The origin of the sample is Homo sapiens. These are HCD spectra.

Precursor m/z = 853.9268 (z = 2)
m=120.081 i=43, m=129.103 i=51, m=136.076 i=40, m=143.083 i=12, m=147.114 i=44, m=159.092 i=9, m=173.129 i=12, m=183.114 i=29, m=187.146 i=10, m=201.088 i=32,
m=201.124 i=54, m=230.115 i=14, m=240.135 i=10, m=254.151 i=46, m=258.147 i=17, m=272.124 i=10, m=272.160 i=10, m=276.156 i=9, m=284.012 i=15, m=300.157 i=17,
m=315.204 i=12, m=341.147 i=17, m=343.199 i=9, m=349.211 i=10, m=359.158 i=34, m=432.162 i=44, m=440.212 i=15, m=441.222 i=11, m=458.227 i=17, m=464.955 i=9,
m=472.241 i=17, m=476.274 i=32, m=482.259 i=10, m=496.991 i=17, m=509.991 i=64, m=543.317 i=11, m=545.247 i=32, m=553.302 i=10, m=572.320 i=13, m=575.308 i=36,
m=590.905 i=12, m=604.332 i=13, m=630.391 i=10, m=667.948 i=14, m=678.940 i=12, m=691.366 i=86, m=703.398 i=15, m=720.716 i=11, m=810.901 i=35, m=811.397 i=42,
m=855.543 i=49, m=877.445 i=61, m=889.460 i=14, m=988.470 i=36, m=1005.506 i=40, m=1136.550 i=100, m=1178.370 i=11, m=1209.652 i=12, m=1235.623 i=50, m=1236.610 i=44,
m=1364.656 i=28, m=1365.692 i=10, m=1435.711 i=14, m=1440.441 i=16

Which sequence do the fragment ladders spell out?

A neutral mass of 1705.839 Da follows from the precursor at m/z 853.9268 with charge 2+.

We read the y series from the C-terminus, starting from water plus a proton (19.018):
y1 147.114: +128.096 = K
y2 276.156: +129.042 = E
y4 476.274: +200.118 = possibly L/I + S, or T + V
y5 604.332: +128.058 = Q
y6 691.366: +87.034 = S
y7 877.445: +186.079 = W
y8 1005.506: +128.061 = Q
y9 1136.550: +131.044 = M
y10 1235.623: +99.073 = V
y11 1364.656: +129.033 = E
y12 1435.711: +71.055 = A
End of the y ladder to MH+: 271.14 = possibly D + R

Series: b; read from: N-terminus; start: a proton (1.007):
b2 201.124: +200.117 = possibly L/I + S, or T + V
b3 272.160: +71.036 = A
b4 343.199: +71.039 = A
b5 472.241: +129.042 = E

From these steps alone: <gap 200.117>AAEVMQWSQ<gap 200.118>EK.

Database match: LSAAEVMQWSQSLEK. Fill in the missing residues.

- LS: calculated 200.116, observed 200.117
- SL: calculated 200.116, observed 200.118
Its calculated mass is 1705.835 Da, and the precursor gives 1705.839.

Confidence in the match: near certain
Peaks accounted for:
129.103	y1-H2O
143.083	internal AA
147.114	y1
159.092	W immonium
173.129	a2
183.114	b2-H2O
201.088	internal AE
201.124	b2
230.115	internal SAA
254.151	b3-H2O
258.147	y2-H2O
272.124	internal AAE
272.160	b3
276.156	y2
300.157	internal AEV
315.204	a4
343.199	b4
359.158	internal SAAE
458.227	internal QSLE
472.241	b5
476.274	y4
553.302	b6-H2O
604.332	y5
691.366	y6
877.445	y7
988.470	y8-NH3
1005.506	y8
1136.550	y9
1235.623	y10
1364.656	y11
1435.711	y12